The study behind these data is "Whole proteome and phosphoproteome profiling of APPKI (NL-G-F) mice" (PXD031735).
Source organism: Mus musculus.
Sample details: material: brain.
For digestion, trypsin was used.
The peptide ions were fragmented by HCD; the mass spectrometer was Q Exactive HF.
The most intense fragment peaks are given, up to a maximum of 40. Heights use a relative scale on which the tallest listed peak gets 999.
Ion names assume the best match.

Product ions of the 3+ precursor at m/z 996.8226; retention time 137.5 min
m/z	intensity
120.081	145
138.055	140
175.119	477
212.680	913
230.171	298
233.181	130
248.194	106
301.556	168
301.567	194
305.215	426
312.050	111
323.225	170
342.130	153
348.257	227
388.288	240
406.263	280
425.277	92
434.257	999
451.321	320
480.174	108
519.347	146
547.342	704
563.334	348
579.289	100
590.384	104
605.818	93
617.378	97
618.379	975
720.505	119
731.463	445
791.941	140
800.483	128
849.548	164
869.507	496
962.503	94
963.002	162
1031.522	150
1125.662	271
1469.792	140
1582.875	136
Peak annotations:
175.119: y1
720.505: y3
849.548: y4
425.277: y4^2
1125.662: y6
563.334: y6^2
1469.792: y9
1582.875: y10
791.941: y10^2
962.503: y13^2
434.257: b1
547.342: b2
618.379: b3
731.463: b4
800.483: b5-H3PO4
406.263: a1
519.347: a2
590.384: a3
342.130: int PED
120.081: imm F
305.215: whole tag
963.002: y13^2 iso1
Top candidate: (tmtpro)-ELALS(ph)S(ph)PEDLTQDFEELK(tmtpro)R, probability 99%
Molecular formula: C112[13C]14H206N26[15N]4O48P2; Precursor mass error: +1.1 ppm; Explained intensity: 62%; Bonds covered: 11 of 18; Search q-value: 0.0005; Source protein: Microtubule-associated protein 1A (Map1a, Q9QYR6); Protein positions: 522-540; Protein's organism: Mus musculus; Residues the ladder does not order: P7-D9, T11-D13, F14-E15, L17-K18